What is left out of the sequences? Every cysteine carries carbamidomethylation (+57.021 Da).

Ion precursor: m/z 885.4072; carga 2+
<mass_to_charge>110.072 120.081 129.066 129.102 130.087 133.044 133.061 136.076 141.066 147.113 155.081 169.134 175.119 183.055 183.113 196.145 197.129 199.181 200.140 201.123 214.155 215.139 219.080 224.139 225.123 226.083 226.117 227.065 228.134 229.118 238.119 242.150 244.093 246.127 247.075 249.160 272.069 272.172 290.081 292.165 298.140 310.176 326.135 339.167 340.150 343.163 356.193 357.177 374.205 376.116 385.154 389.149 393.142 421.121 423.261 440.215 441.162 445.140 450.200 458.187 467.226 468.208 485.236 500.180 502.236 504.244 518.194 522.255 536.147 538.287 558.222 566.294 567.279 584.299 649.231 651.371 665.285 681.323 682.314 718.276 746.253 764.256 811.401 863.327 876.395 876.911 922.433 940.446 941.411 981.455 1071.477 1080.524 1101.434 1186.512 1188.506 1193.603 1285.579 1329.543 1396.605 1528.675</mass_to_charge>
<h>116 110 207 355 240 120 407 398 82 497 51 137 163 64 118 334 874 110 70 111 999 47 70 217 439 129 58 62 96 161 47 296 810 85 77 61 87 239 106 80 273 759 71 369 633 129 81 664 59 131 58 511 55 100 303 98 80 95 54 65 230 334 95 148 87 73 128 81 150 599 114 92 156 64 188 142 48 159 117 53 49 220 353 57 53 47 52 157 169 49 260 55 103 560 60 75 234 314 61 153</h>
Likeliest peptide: QLDQVDMECIDIYK
Conf.: 99%
Modified residues: only the fixed ones | Molecular formula: C75H120N18O27S2 | Mass error: -0.7 ppm | Explained intensity: 70% | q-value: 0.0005 | Neutral mass: 1768.800 Da
Assignments: y1 at 147.11 | y2 at 310.18 | y3 at 423.26 | y4 at 538.29 | y5 at 651.37 | y6 at 811.40 | y7 at 940.45 | y8 at 1071.48 | y9 at 1186.51 | y10 at 1285.58 | y12 at 1528.68 | b2 at 242.15 | b3 at 357.18 | b4 at 485.24 | b5 at 584.30 | y1-18 at 129.10 | y1-17 at 130.09 | y2-18 at 292.17 | y7-18 at 922.43 | y11-17 at 1396.61 | b2-18 at 224.14 | b2-17 at 225.12 | b3-18 at 339.17 | b3-17 at 340.15 | b4-18 at 467.23 | b4-17 at 468.21 | b5-18 at 566.29 | b5-17 at 567.28 | b6-18 at 681.32 | b8-18 at 941.41 | b9-18 at 1101.43 | b11-18 at 1329.54 | a2 at 214.16 | precursor-18^2+ at 876.40 | internal QV-28 at 200.14 | internal LD-28 at 201.12 | internal DM-28 at 219.08 | internal QV at 228.13 | internal LD at 229.12 | internal DQ at 244.09 | internal DM at 247.08 | internal EC-18 at 272.07 | internal EC at 290.08 | internal DQV at 343.16 | internal DME at 376.12 | internal CID at 389.15 | internal MEC at 421.12 | internal DQVD at 458.19 | internal CIDI at 502.24 | internal ECID at 518.19 | internal DMEC at 536.15 | imm. C(cam) at 133.04 | imm. Y at 136.08

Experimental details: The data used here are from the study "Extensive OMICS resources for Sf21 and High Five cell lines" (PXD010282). Species in the dataset: Spodoptera frugiperda and Trichoplusia ni. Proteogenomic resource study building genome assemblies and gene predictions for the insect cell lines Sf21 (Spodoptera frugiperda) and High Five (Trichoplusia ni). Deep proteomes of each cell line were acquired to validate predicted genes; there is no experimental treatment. Experimental condition: strain: Sf21; material: cells; extract: tryptic peptides, high pH reversed-phase prefractionated; method: MaxQuant Andromeda peak list, HCD FTMS. The sample was digested using trypsin. Fragment m/z values are singly charged equivalents where a charge could be assigned, and as recorded otherwise.